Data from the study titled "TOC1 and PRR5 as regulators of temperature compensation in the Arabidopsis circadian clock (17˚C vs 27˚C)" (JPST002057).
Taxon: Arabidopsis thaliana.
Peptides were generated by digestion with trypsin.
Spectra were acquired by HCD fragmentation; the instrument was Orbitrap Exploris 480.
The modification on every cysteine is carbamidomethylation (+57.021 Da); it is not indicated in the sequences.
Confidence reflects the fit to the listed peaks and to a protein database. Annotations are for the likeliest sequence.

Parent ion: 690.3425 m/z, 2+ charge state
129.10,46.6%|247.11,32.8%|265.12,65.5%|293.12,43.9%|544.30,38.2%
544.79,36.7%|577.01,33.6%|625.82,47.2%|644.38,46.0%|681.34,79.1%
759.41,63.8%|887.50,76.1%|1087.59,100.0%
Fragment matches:
a2	265.12
b2	293.12
y9++	544.30
y10++	625.82
y5	644.38
parent-H2O++	681.34
y6	759.41
y7	887.50
y9	1087.59
Proposed peptides: {"EYAEKDNELIR": "almost certain, 99%"}
Calculated mass: 1378.6729 Da
Precursor mass error: -1.7 ppm
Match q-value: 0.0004